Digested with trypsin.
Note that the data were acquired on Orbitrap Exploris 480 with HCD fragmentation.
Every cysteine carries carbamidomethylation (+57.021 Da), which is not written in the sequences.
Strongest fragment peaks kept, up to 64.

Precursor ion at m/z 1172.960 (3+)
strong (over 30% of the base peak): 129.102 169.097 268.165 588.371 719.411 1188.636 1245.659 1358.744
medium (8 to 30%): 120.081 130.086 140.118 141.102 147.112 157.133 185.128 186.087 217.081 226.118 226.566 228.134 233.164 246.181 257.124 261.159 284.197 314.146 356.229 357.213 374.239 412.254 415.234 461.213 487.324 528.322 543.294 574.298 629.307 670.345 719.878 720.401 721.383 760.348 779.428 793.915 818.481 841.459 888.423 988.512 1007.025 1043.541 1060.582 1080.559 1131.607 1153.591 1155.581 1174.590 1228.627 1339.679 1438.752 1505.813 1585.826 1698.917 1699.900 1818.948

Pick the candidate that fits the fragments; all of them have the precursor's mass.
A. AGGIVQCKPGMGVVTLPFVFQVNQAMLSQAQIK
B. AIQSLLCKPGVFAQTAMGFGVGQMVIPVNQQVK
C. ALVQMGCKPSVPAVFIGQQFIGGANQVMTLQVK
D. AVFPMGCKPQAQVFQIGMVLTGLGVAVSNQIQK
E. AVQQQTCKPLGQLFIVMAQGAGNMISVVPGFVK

C fits best. Count the b and y ions that match: 3 for A, 5 for B, 25 for C, 2 for D and 4 for E.

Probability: 99%
Peaks accounted for: 147.112 y1+, 246.181 y2+, 374.239 y3+, 487.324 y4+, 588.371 y5+, 719.411 y6+, 818.481 y7+, 1060.582 y9+, 1131.607 y10+, 1188.636 y11+, 1245.659 y12+, 1358.744 y13+, 1505.813 y14+, 1818.948 y17+, 185.128 b2+, 284.197 b3+, 412.254 b4+, 543.294 b5+, 760.348 b7+, 1339.679 b13+, 670.345 b13++, 1438.752 b14+, 719.878 b14++, 1585.826 b15+, 1698.917 b16+, 129.102 y1-H2O+, 130.086 y1-NH3+, 356.229 y3-H2O+, 357.213 y3-NH3+, 1228.627 y12-NH3+, 1153.591 b11-H2O+, 157.133 a2+, 141.102 internal PA-CO, 169.097 internal PA, 186.087 internal GQ, 228.134 internal VQ, 233.164 internal FI-CO, 257.124 internal QQ, 261.159 internal FI, 268.165 internal VPA, 314.146 internal GQQ, 415.234 internal PAVF, 461.213 internal GQQF, 120.081 F immonium